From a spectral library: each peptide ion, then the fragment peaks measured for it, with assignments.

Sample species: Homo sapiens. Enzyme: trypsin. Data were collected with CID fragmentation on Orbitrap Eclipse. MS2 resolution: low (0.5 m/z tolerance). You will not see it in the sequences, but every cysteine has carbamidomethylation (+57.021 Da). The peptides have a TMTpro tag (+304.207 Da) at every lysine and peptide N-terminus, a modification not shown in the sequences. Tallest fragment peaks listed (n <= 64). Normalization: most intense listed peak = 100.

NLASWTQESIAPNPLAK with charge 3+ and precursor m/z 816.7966
366.75 4 y(4)^2
451.35 12 y(1)
472.40 38 y(6)^2
479.89 4
507.72 15
508.39 14
515.38 3 b(2)-NH3
522.38 11 y(2)
550.80 4
564.40 4 y(8)^2
603.39 3 b(3)
604.35 3
617.96 12 b(8)^2
652.44 15 b(9)-H2O^2
653.31 3
661.53 10 b(9)^2
694.95 3
709.04 78 b(10)-H2O^2
709.93 12
718.05 16 b(10)^2
732.47 17 y(4)
733.51 7 y(4) isotope
735.75 5
736.46 4 y(11)^2
744.61 11 b(11)-H2O^2
745.59 4
753.58 100 b(11)^2
754.44 15
777.01 5
778.36 3
792.54 3
802.51 3
840.43 3
846.55 3 y(5)
856.66 6
858.75 3
876.40 7 b(5)
881.85 11
907.65 3 b(14)^2
918.65 17
925.53 3 y(6)-H2O
942.65 4
943.58 69 y(6)
944.58 29 y(6) isotope
945.56 6
950.54 17
959.58 4
964.20 10 b(15)^2
968.28 8
968.97 3
986.04 3
999.77 10 b(16)^2
1013.99 3
1014.68 28 y(7)
1015.68 12
1016.62 4
1018.40 3
1154.26 6
1303.63 3 b(9)-H2O
1434.80 10 b(10)
1435.71 7 b(10) isotope
1505.82 18 b(11)
1506.83 10 b(11) isotope
1507.79 3
Posterior probability: 99%

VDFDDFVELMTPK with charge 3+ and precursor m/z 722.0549
381.89 4
438.35 2
451.31 7 y(1)
452.32 1 y(1) isotope
502.71 2
522.35 4 b(6)^2
532.89 1
547.39 2
548.37 66 y(2)
549.39 13 y(2) isotope
550.43 1
557.29 1
564.41 2
571.91 10 b(7)^2
572.88 2
573.84 1
630.22 2
636.49 16 b(8)^2
637.45 2
649.41 15 y(3)
650.41 4 y(3) isotope
658.30 2
665.90 7
684.21 1
692.03 1
693.02 34 b(9)^2
693.95 6
695.40 1
700.10 1
704.42 2
710.24 2
758.57 35 b(10)^2
759.43 6
762.49 10 y(4)-H2O
763.46 3
768.48 1
774.57 2
780.49 5 y(4)
781.52 2
786.87 2
787.50 2
795.06 2
800.17 2
809.11 100 b(11)^2
809.96 15
811.12 1
812.38 2
821.59 4
848.59 3 b(12)-H2O^2
857.75 1
875.59 2 y(5)-H2O
896.44 3 b(5)
897.49 1 b(5) isotope
993.68 1
1004.54 1
1043.46 3 b(6)
1044.51 2 b(6) isotope
1095.74 2
1096.65 2
1142.55 3 b(7)
1271.64 4 b(8)
1272.63 2 b(8) isotope
1384.65 2 b(9)
1385.73 1 b(9) isotope
Posterior probability: 99%

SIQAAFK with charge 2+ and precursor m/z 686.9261
392.25 20 b(1)
451.29 68 y(1)
452.33 13 y(1) isotope
487.23 11 b(2)-H2O
505.29 33 b(2)
581.52 11
598.39 56 y(2)
599.49 14 y(2) isotope
600.46 9
604.04 10
632.59 9
633.34 41 b(3)
634.18 11 b(3) isotope
638.30 9
640.68 9
643.23 14
652.01 9
654.19 47
654.91 61
659.42 10
660.55 9
661.61 15
664.53 12
665.54 26
669.34 54 y(3)
670.50 17 y(3) isotope
671.52 15
672.76 12
673.80 20
675.04 15
677.97 44 prec-H2O^2
704.41 33 b(4)
740.41 42 y(4)
775.43 41 b(5)
776.46 10 b(5) isotope
804.43 14
850.32 9
851.47 14 y(5)-NH3
863.51 15
868.52 42 y(5)
869.51 9 y(5) isotope
915.53 10
922.49 39 b(6)
923.54 12 b(6) isotope
940.62 10
949.19 12
950.19 25
951.24 29
952.16 40
953.02 16
981.54 29 y(6)
982.50 10 y(6) isotope
1068.59 15
1143.59 23
1200.65 10
1211.60 38
1212.64 63
1213.60 45
1214.68 45
1215.67 71
1216.67 71
1217.63 100
1218.59 71
1219.59 19
Posterior probability: 99%